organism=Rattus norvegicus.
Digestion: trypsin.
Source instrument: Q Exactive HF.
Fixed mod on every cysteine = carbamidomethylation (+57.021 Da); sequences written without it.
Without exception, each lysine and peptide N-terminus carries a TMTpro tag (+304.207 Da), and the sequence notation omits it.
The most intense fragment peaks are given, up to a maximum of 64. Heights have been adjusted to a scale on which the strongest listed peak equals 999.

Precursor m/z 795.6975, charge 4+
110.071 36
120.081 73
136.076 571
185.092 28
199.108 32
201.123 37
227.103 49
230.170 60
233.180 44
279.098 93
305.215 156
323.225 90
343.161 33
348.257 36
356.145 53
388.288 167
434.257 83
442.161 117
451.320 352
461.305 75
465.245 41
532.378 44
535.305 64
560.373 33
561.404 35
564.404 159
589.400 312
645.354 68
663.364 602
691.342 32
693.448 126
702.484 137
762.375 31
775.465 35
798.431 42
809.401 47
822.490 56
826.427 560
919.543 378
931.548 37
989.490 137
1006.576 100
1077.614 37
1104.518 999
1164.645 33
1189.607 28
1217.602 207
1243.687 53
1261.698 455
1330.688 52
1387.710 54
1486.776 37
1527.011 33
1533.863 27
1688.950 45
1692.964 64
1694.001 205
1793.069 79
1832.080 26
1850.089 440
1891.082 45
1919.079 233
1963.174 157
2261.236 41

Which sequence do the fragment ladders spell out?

The 4+ precursor at m/z 795.6975 corresponds to a neutral mass of 3178.761 Da.

Reading from the C-terminal end, the y series starts at water plus a proton (19.018):
y1 451.320: +432.302 = K(+304.21)
y2 564.404: +113.084 = L/I
y3 693.448: +129.044 = E
y4 822.490: +129.042 = E
y5 919.543: +97.053 = P
y6 1006.576: +87.033 = S
y7 1077.614: +71.038 = A
y8 1164.645: +87.031 = S
y9 1261.698: +97.053 = P
y10 1694.001: +432.303 = K(+304.21)
y11 1793.069: +99.068 = V
y12 1850.089: +57.020 = G
y13 1963.174: +113.085 = L/I
Difference between MH+ and the last y ion: 1216.59 = a stretch of undetermined residues

b ions: N-terminus first, starting mass one proton (1.007):
b1 434.257: +433.250 = E with the terminal +304.21
b2 535.305: +101.048 = T
b3 663.364: +128.059 = Q
b4 826.427: +163.063 = Y
b5 989.490: +163.063 = Y
b6 1104.518: +115.028 = D
b7 1217.602: +113.084 = L/I
b8 1330.688: +113.086 = L/I
b9 1387.710: +57.022 = G
b10 1486.776: +99.066 = V
b11 1919.079: +432.303 = K(+304.21)
b ion 2261.236: +342.157 = a stretch of undetermined residues

The sequence assigned to this spectrum is ETQYYDILGVKPSASPEEIK, and its computed mass is 3178.758 Da. Telling L from I takes more than these masses.

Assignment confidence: confident
Annotated peaks: 136.076 imm Y | 185.092 internal-PS | 199.108 internal-PE-CO | 227.103 internal-PE | 279.098 internal-YD | 305.215 tag ion | 343.161 internal-PSAS | 356.145 internal-PEE | 434.257 b1 | 442.161 internal-YYD | 451.320 y1 | 532.378 internal-VK | 535.305 b2 | 564.404 y2 | 589.400 internal-GVK | 645.354 b3-H2O | 663.364 b3 | 693.448 y3 | 702.484 internal-LGVK | 798.431 a4 | 809.401 b4-NH3 | 822.490 y4 | 826.427 b4 | 919.543 y5 | 989.490 b5 | 1006.576 y6 | 1077.614 y7 | 1104.518 b6 | 1164.645 y8 | 1189.607 a7 | 1217.602 b7 | 1243.687 y9-H2O | 1261.698 y9 | 1330.688 b8 | 1387.710 b9 | 1486.776 b10 | 1694.001 y10 | 1793.069 y11 | 1832.080 y12-H2O | 1850.089 y12 | 1891.082 a11 | 1919.079 b11 | 1963.174 y13 | 2261.236 b15